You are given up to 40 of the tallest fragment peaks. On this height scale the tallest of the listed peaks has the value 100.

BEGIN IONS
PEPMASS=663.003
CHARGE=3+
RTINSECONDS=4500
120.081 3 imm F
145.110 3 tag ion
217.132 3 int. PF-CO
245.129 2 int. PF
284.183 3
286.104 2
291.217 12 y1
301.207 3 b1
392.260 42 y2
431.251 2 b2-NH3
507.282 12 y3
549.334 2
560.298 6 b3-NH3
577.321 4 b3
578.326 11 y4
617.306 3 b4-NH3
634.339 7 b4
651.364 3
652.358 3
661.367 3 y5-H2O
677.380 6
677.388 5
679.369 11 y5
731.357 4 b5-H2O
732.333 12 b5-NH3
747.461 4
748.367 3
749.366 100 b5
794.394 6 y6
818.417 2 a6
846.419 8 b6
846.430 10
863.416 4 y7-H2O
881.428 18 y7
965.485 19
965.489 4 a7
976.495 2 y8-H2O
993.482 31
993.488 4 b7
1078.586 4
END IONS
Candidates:
1) [+144.1021]-RFEGDPFISDTADTK[+144.1021], high
Calculated monoisotopic mass: 1985.9938 Da | Backbone bonds with an ion: 13 of 14 | Source protein: Uncharacterized protein (DN052_07885, A0A2W1K320) | Protein positions: 186-200 | Protein's organism: Acidithiobacillus ferrooxidans

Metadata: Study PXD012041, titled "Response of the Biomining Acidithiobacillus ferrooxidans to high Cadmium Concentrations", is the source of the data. The sample under study is from Acidithiobacillus ferrooxidans ATCC 53993. Sample conditions: strain: ATCC 53993; material: cells; itraq mix: control (114), adapted to 100 mM CdSO4 (115), 60 min shock in 75 mM CdSO4 (116). Cleavage enzyme: trypsin. Instrument | TripleTOF 5600.